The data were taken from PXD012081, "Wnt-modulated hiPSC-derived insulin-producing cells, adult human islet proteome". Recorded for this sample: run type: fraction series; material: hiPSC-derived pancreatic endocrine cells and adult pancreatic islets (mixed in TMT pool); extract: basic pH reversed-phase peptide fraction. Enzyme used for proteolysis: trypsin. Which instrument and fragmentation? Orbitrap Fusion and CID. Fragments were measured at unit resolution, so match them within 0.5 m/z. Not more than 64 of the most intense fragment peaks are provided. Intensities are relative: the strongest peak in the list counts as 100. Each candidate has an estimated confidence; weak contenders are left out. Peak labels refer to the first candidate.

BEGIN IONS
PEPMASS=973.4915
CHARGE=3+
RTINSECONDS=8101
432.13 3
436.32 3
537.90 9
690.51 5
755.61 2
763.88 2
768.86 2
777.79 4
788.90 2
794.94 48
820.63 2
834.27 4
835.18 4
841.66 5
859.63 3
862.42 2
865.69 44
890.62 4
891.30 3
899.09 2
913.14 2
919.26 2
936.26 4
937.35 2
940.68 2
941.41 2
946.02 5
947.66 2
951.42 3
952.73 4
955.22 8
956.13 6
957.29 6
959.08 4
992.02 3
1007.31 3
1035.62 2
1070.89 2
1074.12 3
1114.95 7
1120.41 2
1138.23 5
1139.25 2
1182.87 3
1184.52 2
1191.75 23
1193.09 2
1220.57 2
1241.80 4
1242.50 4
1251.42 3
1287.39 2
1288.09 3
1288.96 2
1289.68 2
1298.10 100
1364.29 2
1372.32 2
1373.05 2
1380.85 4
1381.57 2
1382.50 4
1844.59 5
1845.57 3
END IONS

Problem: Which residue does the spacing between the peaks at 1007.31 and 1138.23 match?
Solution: Difference 130.92, in line with methionine (M) (residue mass 131.04).

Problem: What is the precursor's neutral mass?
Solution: 2917.453 Da, where the mass equals 3 times (m/z − 1.00728).

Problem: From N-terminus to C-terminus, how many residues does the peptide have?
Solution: Residue count: 25.

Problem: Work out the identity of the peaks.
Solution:
936.26,y8
1007.31,y9 +A
1138.23,y10 +M
1251.42,y11 +I
1844.59,y18
1114.95,y21²⁺ +LRD
1287.39,y24²⁺ +SEE
432.13,b2 +(+229.16)-DS
537.90,b7²⁺
1242.50,b9 +PA
777.79,b13²⁺
834.27,b14²⁺ +L
992.02,b17²⁺ +IMA
865.69,y17-H2O²⁺ or y17-NH3²⁺
937.35,y8 isotope
1139.25,y10 isotope
1845.57,y18 isotope

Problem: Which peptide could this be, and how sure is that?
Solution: (+229.16)-DSEELRDPAGPGTLIMATGVQDFNR - secure, 99%